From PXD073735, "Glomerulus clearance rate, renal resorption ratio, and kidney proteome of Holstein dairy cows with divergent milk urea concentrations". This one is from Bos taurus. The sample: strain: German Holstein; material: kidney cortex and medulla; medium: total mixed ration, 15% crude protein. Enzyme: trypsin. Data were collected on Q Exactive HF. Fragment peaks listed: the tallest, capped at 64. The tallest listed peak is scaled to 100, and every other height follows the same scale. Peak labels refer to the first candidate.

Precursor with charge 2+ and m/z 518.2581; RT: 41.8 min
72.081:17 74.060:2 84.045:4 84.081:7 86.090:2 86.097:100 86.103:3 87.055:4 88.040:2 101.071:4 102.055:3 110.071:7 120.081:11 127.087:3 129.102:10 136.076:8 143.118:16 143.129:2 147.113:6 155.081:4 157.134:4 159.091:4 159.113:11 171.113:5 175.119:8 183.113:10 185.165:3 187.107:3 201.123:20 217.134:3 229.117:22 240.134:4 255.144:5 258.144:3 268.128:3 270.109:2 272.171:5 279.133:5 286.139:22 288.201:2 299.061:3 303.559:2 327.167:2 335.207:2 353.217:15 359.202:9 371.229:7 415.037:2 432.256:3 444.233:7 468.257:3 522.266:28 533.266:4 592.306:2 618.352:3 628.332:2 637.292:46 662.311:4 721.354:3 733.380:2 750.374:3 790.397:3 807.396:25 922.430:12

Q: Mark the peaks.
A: 175.119 y1 +R; 272.171 y2 +P; 359.202 y3 +S; 522.266 y4 +Y; 637.292 y5 +D; 750.374 y6 +I; 807.396 y7 +G; 922.430 y8 +D; 229.117 b2 +LD; 286.139 b3 +G; 255.144 y2-NH3; 268.128 b3-H2O; 201.123 a2; 258.144 a3; 143.118 internal GI-CO; 171.113 internal GI; 86.097 immonium L/I; 88.040 immonium D; 136.076 immonium Y

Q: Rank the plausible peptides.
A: LDGIDYSPR
Conf.: 0.99
Also possible: none

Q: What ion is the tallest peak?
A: Assignment for m/z 86.097: immonium L/I, i.e. the immonium ion of leucine or isoleucine.